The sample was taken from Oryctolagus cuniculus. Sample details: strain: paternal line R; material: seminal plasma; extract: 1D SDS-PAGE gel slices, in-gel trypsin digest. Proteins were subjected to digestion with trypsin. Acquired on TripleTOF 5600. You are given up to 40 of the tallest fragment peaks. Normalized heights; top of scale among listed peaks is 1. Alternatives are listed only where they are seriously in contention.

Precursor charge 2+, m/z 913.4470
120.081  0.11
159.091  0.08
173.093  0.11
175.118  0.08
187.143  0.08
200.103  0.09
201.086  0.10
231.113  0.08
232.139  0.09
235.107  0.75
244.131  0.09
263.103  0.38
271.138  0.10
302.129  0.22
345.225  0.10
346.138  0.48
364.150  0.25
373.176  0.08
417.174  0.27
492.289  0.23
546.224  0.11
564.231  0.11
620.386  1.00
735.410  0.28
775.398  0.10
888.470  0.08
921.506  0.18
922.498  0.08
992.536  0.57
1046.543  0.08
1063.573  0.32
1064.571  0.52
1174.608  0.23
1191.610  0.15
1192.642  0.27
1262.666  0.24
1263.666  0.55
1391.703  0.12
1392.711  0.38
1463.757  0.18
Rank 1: DFTAEAQAAWDKFLGR - confident
Mods: none | Matched intensity: 72% | Bond coverage: 14 of 15 | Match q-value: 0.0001 | Neutral mass: 1824.879 Da
What each peak is: 620.386 y5, 235.107 a2, 992.536 y8, 346.138 b3-H2O, 263.103 b2, 1063.573 y9, 735.410 y6, 417.174 b4-H2O, 364.150 b3, 1262.666 y11, 1174.608 y10-NH3, 492.289 y4, 921.506 y7, 1191.610 y10, 1391.703 y12, 120.081 imm(F), 564.231 b5, 546.224 b5-H2O, 173.093 internal-TA, 271.138 internal-AQA, 345.225 y3, 201.086 internal-AE, 232.139 y2, 200.103 internal-AQ, 244.131 internal-DK, 175.118 y1, 1046.543 y9-NH3, 159.091 imm(W)